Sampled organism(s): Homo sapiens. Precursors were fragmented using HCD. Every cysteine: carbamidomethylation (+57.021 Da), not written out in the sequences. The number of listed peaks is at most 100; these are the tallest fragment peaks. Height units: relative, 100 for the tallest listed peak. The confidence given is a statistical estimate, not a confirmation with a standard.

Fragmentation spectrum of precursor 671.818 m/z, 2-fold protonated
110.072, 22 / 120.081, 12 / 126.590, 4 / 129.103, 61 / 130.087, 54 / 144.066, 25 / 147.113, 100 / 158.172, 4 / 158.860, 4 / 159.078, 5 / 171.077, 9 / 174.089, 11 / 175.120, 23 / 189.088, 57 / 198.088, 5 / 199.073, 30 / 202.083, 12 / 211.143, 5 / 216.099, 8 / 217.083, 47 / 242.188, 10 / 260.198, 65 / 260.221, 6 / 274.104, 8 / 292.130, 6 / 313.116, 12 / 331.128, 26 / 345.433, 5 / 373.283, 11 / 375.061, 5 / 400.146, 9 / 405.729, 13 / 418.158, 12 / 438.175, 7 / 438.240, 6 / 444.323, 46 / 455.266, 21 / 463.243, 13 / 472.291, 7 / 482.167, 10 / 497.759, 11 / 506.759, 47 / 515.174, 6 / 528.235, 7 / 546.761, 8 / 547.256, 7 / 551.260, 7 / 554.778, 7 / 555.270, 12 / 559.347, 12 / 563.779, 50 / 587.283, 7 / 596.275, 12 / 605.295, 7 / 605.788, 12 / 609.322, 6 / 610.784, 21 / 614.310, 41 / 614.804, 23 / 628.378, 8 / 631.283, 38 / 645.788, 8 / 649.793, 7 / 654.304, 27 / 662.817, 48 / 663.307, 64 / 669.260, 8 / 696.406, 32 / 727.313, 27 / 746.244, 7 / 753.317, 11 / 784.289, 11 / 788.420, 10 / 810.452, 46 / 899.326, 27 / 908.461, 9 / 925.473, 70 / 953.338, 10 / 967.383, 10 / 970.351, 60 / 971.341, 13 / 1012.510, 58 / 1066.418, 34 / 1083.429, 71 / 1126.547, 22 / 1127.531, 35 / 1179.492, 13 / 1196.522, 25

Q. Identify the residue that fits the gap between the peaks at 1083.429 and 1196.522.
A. The match is leucine or isoleucine (L/I): gap 113.093, residue mass 113.084.

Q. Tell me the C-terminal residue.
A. Lysine (K).

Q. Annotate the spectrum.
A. 147.113 is y1, 260.198 is y2, 373.283 is y3, 444.323 is y4, 559.347 is y5, 788.420 is y7, 925.473 is y8, 463.243 is y8^2+, 1012.510 is y9, 506.759 is y9^2+, 1126.547 is y10, 563.779 is y10^2+, 614.310 is y11^2+, 217.083 is b2, 331.128 is b3, 418.158 is b4, 669.260 is b6, 784.289 is b7, 899.326 is b8, 970.351 is b9, 1083.429 is b10, 1196.522 is b11, 129.103 is y1-H2O, 130.087 is y1-NH3, 242.188 is y2-H2O, 908.461 is y8-NH3, 497.759 is y9-H2O^2+, 554.778 is y10-H2O^2+, 555.270 is y10-NH3^2+, 605.295 is y11-H2O^2+, 605.788 is y11-NH3^2+, 199.073 is b2-H2O, 313.116 is b3-H2O, 400.146 is b4-H2O, 953.338 is b9-NH3, 1066.418 is b10-NH3, 1179.492 is b11-NH3, 189.088 is a2, 662.817 is prec-H2O^2+, 663.307 is prec-NH3^2+, 174.089 is NS-CO internal, 198.088 is TN-H2O internal, 202.083 is NS internal, 216.099 is TN internal, 482.167 is HNDD internal, 110.072 is imm(H)

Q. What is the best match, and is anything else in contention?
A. {"DTNSHNDDALLK": "99%"}

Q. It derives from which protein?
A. Somatotropin (GH1, P01241), residues 173 to 184.